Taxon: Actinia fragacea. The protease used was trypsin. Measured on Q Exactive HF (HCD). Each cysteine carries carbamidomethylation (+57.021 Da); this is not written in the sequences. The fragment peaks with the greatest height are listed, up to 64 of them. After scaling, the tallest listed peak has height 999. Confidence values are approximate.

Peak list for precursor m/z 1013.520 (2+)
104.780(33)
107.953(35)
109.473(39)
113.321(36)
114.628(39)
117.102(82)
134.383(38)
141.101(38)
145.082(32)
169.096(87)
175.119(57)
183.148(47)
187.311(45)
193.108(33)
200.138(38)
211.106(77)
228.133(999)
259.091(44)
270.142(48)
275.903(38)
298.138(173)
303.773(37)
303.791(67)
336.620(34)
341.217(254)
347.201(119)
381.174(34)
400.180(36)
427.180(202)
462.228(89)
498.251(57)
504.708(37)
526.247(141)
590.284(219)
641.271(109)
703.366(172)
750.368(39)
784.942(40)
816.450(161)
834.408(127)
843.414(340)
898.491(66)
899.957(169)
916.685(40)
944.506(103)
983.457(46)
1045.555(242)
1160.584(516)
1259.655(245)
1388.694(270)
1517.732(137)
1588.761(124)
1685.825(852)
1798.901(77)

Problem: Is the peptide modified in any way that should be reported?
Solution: No, none to report.

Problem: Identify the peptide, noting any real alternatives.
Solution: VQLPAEEVDTQLLQDATR [99%]

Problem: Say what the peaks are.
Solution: 228.133 [b2], 1685.825 [y15], 1160.584 [y10], 843.414 [y15^2], 1388.694 [y12], 341.217 [b3], 1259.655 [y11], 1045.555 [y9], 590.284 [y5], 427.180 [int(PAEE)], 298.138 [int(PAE)], 703.366 [y6], 899.957 [y16^2], 816.450 [y7], 526.247 [int(PAEEV)], 1517.732 [y13], 834.408 [y15-H2O^2], 1588.761 [y14], 347.201 [y3], 641.271 [int(PAEEVD)], 944.506 [y8], 462.228 [y4], 169.096 [int(PA)], 211.106 [b2-NH3], 1798.901 [y16], 175.119 [y1], 259.091 [int(EE)], 750.368 [b7-NH3], 200.138 [a2], 141.101 [int(PA-CO)]

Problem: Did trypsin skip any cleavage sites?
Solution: No missed sites.

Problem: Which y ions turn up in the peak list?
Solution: y1, y3, y4, y5, y6, y7, y8, y9, y10, y11, y12, y13, y14, y15 and y16.

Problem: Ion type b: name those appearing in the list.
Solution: b2 and b3.

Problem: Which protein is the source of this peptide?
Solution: U6 snRNA-associated Sm-like protein LSm2 (LOC116289196, A0A6P8H6B6, Actinia tenebrosa), residues 70 to 87.